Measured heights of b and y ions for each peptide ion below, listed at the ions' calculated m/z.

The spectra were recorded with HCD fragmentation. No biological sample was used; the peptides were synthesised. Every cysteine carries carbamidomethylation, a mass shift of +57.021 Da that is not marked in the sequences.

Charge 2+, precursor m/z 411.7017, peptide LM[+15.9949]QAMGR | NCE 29
709.31; I=33 <y6>
562.28; I=100 <y5>
434.22; I=48 <y4>
363.18; I=11 <y3>
355.16; I=29 <y6++>
261.13; I=16 <b2>
232.14; I=11 <y2>
175.12; I=87 <y1>

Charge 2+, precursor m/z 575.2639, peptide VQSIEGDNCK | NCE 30
1050.45; I=3 <y9>
922.39; I=100 <y8>
835.36; I=17 <y7>
722.28; I=33 <y6>
593.23; I=30 <y5>
536.21; I=3 <y4>
525.73; I=3 <y9++>
421.19; I=10 <y3>
315.17; I=10 <b3>
307.14; I=4 <y2>
228.13; I=47 <b2>
147.11; I=13 <y1>

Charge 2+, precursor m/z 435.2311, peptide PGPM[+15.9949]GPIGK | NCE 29
772.40; I=69 <y8>
723.35; I=29 <b8>
715.38; I=32 <y7>
666.33; I=67 <b7>
618.33; I=6 <y6>
553.24; I=11 <b6>
471.29; I=26 <y5>
456.19; I=28 <b5>
399.17; I=19 <b4>
386.70; I=33 <y8++>
358.19; I=87 <y7++>
317.22; I=4 <y3>
204.13; I=100 <y2>
155.08; I=48 <b2>
147.11; I=44 <y1>

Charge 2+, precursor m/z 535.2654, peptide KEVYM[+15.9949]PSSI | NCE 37
938.43; I=3 <b8>
851.40; I=5 <b7>
764.36; I=1 <b6>
667.31; I=65 <b5>
550.25; I=4 <y5>
520.28; I=100 <b4>
403.22; I=42 <y4>
357.21; I=35 <b3>
334.16; I=20 <b5++>
306.17; I=9 <y3>
260.64; I=2 <b4++>
258.14; I=17 <b2>
219.13; I=62 <y2>
132.10; I=59 <y1>

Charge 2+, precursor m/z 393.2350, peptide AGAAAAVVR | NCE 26
714.43; I=15 <y8>
657.40; I=16 <y7>
586.37; I=65 <y6>
515.33; I=100 <y5>
444.29; I=63 <y4>
373.26; I=20 <y3>
342.18; I=6 <b5>
329.21; I=2 <y7++>
293.69; I=2 <y6++>
274.19; I=7 <y2>
271.14; I=18 <b4>
258.17; I=1 <y5++>
200.10; I=45 <b3>
175.12; I=25 <y1>
129.07; I=19 <b2>

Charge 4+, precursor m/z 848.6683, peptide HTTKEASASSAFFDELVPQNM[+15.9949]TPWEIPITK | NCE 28
1570.79; I=21 <y13>
1345.68; I=9 <y11>
1087.55; I=10 <y18++>
1082.52; I=8 <b29+++>
1000.47; I=7 <b10>
983.56; I=39 <y8>
911.44; I=18 <b17++>
861.90; I=29 <b16++>
835.43; I=11 <y14++>
826.41; I=9 <b8>
805.36; I=58 <b15++>
785.90; I=100 <y13++>
755.37; I=7 <b7>
740.84; I=46 <b14++>
737.37; I=11 <y12++>
683.33; I=8 <b13++>
609.79; I=17 <b12++>
597.30; I=7 <b5>
571.38; I=10 <y5>
536.26; I=11 <b11++>
492.28; I=13 <y8++>
458.30; I=98 <y4>
340.16; I=16 <b3>
248.16; I=20 <y2>
239.11; I=7 <b2>
147.11; I=28 <y1>

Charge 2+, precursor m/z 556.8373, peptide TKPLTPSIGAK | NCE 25
883.52; I=100 <y9>
786.47; I=3 <y8>
673.39; I=7 <y7>
572.34; I=7 <y6>
541.33; I=1 <b5>
506.31; I=3 <y10++>
442.27; I=43 <y9++>
440.29; I=1 <b4>
327.20; I=1 <b3>
275.17; I=1 <y3>
230.15; I=36 <b2>
147.11; I=1 <y1>